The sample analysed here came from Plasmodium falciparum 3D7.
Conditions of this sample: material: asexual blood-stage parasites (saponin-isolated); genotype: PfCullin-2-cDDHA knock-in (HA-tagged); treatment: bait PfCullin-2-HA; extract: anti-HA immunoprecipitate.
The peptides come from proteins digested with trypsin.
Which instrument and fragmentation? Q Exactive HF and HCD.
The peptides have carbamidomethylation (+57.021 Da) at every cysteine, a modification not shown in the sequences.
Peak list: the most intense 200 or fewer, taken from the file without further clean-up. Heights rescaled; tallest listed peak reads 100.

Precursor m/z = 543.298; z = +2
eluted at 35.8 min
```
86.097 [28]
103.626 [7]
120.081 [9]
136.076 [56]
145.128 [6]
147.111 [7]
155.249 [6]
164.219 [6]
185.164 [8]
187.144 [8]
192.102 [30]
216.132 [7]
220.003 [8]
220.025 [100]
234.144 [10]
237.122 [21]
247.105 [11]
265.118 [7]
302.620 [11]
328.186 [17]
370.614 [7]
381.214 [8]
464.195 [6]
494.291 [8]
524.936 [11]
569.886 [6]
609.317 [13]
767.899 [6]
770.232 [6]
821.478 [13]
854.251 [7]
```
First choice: YTIVDLFSK
Probability: 0.99
Elemental formula: C52H80N10O15; Matched intensity: 47%; Bonds covered: 6 of 8; Species: Plasmodium falciparum; Measured neutral mass: 1084.581 Da
Marked peaks:
- 136.076: immonium Y
- 86.097: immonium L/I
- 237.122: a2
- 328.186: int IVD
- 609.317: y5
- 821.478: y7
- 247.105: b2-H2O
- 234.144: y2
- 120.081: immonium F
- 494.291: y4
- 381.214: y3
- 265.118: b2
- 216.132: y2-H2O
- 147.111: y1